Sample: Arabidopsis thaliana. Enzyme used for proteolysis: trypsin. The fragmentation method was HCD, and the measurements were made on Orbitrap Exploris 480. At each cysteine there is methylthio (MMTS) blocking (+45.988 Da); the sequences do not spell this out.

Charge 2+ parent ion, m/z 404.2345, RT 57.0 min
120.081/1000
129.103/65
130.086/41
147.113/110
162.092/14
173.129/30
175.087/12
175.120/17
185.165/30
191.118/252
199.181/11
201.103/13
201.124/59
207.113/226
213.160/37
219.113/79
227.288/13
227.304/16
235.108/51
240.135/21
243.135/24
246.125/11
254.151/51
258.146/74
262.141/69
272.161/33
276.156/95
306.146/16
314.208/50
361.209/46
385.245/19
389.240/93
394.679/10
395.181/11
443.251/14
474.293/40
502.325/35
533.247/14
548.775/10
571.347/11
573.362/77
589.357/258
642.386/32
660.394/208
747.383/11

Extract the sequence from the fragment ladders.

The precursor appears at m/z 404.2345 with charge 2+; its neutral mass is 806.454 Da.

y series, C-terminal residue first, counted from water plus a proton (19.018):
y1 147.113: +128.095 = K
y2 276.156: +129.043 = E
y3 389.240: +113.084 = L/I
y4 502.325: +113.085 = L/I
y5 589.357: +87.032 = S
y6 660.394: +71.037 = A
Whole peptide (MH+) minus the last y ion: 147.07 = F

The b-ion series, read from the N-terminus, with a start of 1.007 (one proton):
b2 219.113: +218.106 = possibly A + F (order not shown)
b3 306.146: +87.033 = S

FASLLEK is the matched peptide, and its calculated mass is 806.454 Da. The masses do not tell L from I, so that choice is not read from the ladders.

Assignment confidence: very strong
Ion assignments: 120.081 = F immonium, 129.103 = y(1)-H2O, 130.086 = y(1)-NH3, 147.113 = y(1), 173.129 = internal SL-CO, 191.118 = a(2), 201.103 = b(2)-H2O, 201.124 = internal SL, 219.113 = b(2), 243.135 = internal LE, 254.151 = internal ASL-H2O, 258.146 = y(2)-H2O, 272.161 = internal ASL, 276.156 = y(2), 306.146 = b(3), 314.208 = internal SLL, 385.245 = internal ASLL, 389.240 = y(3), 443.251 = internal SLLE, 502.325 = y(4), 571.347 = y(5)-H2O, 589.357 = y(5), 642.386 = y(6)-H2O, 660.394 = y(6)